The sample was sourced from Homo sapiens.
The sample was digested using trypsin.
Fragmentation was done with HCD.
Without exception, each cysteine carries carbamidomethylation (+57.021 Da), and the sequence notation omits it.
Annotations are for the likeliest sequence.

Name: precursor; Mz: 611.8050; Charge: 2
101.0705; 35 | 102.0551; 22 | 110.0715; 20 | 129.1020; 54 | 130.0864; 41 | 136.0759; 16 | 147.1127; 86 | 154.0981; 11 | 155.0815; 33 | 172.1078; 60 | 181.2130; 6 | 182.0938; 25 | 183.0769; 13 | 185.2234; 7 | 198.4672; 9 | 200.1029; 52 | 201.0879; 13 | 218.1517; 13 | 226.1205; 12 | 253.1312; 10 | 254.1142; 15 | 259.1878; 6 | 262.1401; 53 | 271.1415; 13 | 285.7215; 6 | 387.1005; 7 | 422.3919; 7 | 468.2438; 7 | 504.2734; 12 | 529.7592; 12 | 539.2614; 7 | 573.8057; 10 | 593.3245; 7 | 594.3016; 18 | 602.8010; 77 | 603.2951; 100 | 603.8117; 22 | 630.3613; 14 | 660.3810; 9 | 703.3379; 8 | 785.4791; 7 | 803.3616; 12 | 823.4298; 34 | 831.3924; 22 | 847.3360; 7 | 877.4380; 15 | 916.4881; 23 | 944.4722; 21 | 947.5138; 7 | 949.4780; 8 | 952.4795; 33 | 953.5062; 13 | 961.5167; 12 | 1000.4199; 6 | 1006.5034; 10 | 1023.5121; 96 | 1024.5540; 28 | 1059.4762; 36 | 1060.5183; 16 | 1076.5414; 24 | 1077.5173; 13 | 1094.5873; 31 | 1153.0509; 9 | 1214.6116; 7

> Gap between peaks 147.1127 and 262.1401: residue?
Here the gap is 115.0274, a match for aspartate (D) with its residue mass of 115.0269.

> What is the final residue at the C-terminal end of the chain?
K (lysine).

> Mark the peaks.
101.0705 -> a1, 102.0551 -> imm E, 129.1020 -> y1-18, 130.0864 -> y1-17, 136.0759 -> imm Y, 147.1127 -> y1, 172.1078 -> a2, 182.0938 -> b2-18, 183.0769 -> b2-17, 200.1029 -> b2, 201.0879 -> internal AE, 253.1312 -> b3-18, 254.1142 -> b3-17, 262.1401 -> y2, 271.1415 -> b3, 504.2734 -> y4, 529.7592 -> b9-18(2+), 539.2614 -> y9-17(2+), 602.8010 -> precursor-18(2+), 603.2951 -> precursor-17(2+), 823.4298 -> y6, 952.4795 -> y7, 1023.5121 -> y8, 1059.4762 -> b9-17, 1076.5414 -> y9-18, 1077.5173 -> y9-17

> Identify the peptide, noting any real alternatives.
- QAAEYREIDK - 0.99

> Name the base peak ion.
For m/z 603.2951, the assignment is precursor-17(2+): the whole peptide after loss of ammonia.

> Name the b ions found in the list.
b2 and b3.

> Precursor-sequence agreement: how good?
The calculated m/z comes out at 611.8068, for an error of -2.9 ppm.

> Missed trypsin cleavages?
Cleavage was missed after R6, for a total of 1.